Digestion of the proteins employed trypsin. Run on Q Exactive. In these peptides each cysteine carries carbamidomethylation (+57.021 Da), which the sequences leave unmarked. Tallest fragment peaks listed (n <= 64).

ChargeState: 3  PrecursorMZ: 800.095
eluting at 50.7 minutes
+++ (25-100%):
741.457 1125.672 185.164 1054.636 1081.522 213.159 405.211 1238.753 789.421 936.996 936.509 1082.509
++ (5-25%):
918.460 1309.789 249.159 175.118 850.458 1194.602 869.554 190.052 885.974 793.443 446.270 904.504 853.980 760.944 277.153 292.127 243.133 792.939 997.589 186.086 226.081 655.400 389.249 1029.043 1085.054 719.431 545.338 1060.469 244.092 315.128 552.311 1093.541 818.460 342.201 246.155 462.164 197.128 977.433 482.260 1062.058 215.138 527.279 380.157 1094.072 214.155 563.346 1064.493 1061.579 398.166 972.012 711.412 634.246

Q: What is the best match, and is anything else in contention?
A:
1) VLENATADM(+15.99)QAIAGQKPVVTVAR (99%)

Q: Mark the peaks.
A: 175.118 is y_1+, 185.164 is a_2+, 186.086 is int. NA, 197.128 is int. PV, 213.159 is b_2+, 215.138 is int. LE-CO, 226.081 is int. EN-H2O, 243.133 is int. LE, 244.092 is int. EN, 246.155 is y_2+, 315.128 is int. ENA, 342.201 is b_3+, 446.270 is y_4+, 462.164 is int. ADM(+15.99)Q, 527.279 is b_5+, 545.338 is y_5+, 655.400 is y_13++, 719.431 is y_14++, 741.457 is y_7+, 760.944 is y_15-CH4SO++, 792.939 is y_15++, 793.443 is y_15++ isotope, 818.460 is y_16-CH4SO++, 850.458 is y_16++, 853.980 is y_17-CH4SO++, 869.554 is y_8+, 885.974 is y_17++, 904.504 is y_18-CH4SO++, 918.460 is b_18-H2O++, 936.509 is y_18++, 972.012 is y_19++, 1029.043 is y_20++, 1054.636 is y_10+, 1085.054 is y_21-NH3++, 1125.672 is y_11+, 1238.753 is y_12+, 1309.789 is y_13+

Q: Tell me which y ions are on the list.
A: y1, y2, y4, y5, y7, y8, y10, y11, y12, y13, y14, y15, y16, y17, y18, y19 and y20.